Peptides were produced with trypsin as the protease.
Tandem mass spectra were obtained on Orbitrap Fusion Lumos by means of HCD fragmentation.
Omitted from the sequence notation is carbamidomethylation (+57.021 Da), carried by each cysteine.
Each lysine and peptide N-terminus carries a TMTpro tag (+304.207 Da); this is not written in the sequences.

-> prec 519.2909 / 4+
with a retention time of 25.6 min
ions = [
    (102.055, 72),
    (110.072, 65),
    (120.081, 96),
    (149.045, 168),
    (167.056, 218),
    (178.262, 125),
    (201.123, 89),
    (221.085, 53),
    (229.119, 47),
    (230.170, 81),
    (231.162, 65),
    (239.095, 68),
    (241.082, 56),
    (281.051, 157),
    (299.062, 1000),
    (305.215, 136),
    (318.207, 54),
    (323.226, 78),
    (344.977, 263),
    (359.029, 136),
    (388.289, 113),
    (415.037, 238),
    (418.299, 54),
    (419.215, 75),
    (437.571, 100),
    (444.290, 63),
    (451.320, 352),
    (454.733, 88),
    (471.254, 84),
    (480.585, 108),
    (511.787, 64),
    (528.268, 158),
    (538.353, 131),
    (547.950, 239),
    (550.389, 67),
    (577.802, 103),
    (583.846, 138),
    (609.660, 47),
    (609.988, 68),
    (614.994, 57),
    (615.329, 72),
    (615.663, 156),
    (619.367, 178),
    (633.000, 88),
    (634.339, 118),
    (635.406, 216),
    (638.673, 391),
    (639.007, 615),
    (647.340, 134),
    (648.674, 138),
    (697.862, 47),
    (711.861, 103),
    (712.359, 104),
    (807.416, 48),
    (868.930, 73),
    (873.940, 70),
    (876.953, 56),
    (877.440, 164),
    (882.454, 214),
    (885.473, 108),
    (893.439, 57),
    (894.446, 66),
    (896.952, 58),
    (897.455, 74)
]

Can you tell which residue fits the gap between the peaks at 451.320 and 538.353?
The distance between the peaks is 87.033, which fits the residue mass of serine (S), 87.032.

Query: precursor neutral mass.
2073.134 Da, where the mass equals 4 times (m/z − 1.00728).

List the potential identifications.
RCSEAFVREPSK [confident]

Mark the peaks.
* 102.055 = imm(E)
* 120.081 = imm(F)
* 231.162 = b1 2+
* 305.215 = whole tag
* 318.207 = y3 2+
* 419.215 = b4 2+
* 437.571 = b8 3+
* 451.320 = y1
* 454.733 = b5 2+
* 480.585 = b9 3+
* 528.268 = b6 2+
* 538.353 = y2
* 577.802 = b7 2+
* 583.846 = y7 2+
* 619.367 = y8 2+
* 635.406 = y3
* 647.340 = b8-NH3 2+
* 711.861 = b9-NH3 2+
* 712.359 = b9-NH3 2+ isotope
* 807.416 = y11 2+

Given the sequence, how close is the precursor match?
Since the calculated m/z is 519.2894, the error works out to +2.8 ppm.

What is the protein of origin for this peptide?
Carnitine O-palmitoyltransferase 2, mitochondrial (Cpt2, P52825), residues 511 to 522.

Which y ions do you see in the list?
y1, y2, y3, y7, y8 and y11.